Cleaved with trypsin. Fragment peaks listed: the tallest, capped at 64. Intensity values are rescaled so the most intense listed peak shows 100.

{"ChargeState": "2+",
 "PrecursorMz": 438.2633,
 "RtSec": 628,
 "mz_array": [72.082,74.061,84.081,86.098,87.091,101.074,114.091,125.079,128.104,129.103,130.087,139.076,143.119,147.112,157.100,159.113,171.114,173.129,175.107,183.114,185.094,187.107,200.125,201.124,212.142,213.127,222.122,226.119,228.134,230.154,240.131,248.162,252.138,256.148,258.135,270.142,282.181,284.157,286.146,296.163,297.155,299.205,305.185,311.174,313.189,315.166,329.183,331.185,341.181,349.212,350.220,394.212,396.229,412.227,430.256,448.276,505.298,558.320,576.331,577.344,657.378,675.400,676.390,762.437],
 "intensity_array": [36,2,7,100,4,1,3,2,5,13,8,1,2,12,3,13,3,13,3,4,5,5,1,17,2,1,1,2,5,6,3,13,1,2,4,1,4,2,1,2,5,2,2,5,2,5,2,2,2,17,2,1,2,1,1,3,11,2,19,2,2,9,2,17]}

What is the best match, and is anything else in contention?
ISVAGVTTK
Est. probability: 99%

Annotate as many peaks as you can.
72.082 = imm V, 74.061 = imm T, 84.081 = imm K-NH3, 86.098 = imm L/I, 129.103 = y1-H2O, 130.087 = y1-NH3, 143.119 = internal VA-CO, 147.112 = y1, 157.100 = internal GV, 159.113 = internal SV-CO, 171.114 = internal VA, 173.129 = a2, 183.114 = b2-H2O, 187.107 = internal SV, 201.124 = b2, 228.134 = internal VAG, 230.154 = y2-H2O, 248.162 = y2, 282.181 = b3-H2O, 315.166 = internal SVAG, 329.183 = internal AGVT, 349.212 = y3, 350.220 = y3 iso1, 430.256 = y4-H2O, 448.276 = y4, 505.298 = y5, 558.320 = y6-H2O, 576.331 = y6, 577.344 = y6 iso1, 657.378 = y7-H2O, 675.400 = y7, 762.437 = y8